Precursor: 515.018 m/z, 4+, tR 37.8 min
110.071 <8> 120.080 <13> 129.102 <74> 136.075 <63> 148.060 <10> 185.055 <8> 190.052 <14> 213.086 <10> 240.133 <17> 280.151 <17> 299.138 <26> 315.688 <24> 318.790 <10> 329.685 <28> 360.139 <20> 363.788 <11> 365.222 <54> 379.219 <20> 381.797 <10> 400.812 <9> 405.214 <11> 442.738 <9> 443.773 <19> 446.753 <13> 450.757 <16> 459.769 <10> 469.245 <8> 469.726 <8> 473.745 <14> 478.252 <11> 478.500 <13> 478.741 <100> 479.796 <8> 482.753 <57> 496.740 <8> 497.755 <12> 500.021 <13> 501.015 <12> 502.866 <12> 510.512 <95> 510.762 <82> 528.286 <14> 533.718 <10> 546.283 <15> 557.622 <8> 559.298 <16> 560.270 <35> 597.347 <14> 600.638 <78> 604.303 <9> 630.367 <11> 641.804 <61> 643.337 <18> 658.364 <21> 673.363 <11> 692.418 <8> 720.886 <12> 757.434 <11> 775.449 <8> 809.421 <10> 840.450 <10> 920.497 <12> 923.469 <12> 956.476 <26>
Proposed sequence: EKYRVVYYPTRGGKPDE - 99%
Mods: none
Elemental formula: C93H141N25O28
Theoretical neutral mass: 2056.0378 Da
From protein: Collagen alpha-1(XIV) chain (COL14A1, Q05707)
Residues: 381-397
Organism: Homo sapiens
Measured neutral mass: 2056.043 Da
Residues the ladder does not order: R4-V6, P9-K14, P15-D16
Ions assigned: 148.06 (y(1)+ +E); 360.14 (y(3)+ +PD); 956.48 (y(9)+); 478.74 (y(9)++); 560.27 (y(10)++ +Y); 641.80 (y(11)++ +Y); 546.28 (y(14)+++ +RVV); 600.64 (y(15)+++ +Y); 643.34 (y(16)+++ +K); 482.75 (y(16)++++); 775.45 (b(6)+); 240.13 (b(2)-H2O+); 559.30 (b(4)-H2O+); 280.15 (b(4)-H2O++); 658.36 (b(5)-H2O+); 329.69 (b(5)-H2O++); 757.43 (b(6)-H2O+); 379.22 (b(6)-H2O++); 920.50 (b(7)-H2O+); 840.45 (b(14)-H2O++); 510.51 (parent-H2O++++); 510.76 (parent-NH3++++); 213.09 (internal PD); 597.35 (internal PTRGGK); 136.08 (immonium Y)

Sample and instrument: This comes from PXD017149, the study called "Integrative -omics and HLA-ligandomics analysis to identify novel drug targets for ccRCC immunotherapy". Material from Homo sapiens was analysed. Recorded for this sample: material: tumor tissue; clinical group: clear cell renal cell carcinoma; extract: HLA class II peptides (Tü39 and L243 immunoprecipitation). The peptides were measured without protease digestion. Measured on LTQ Orbitrap (HCD).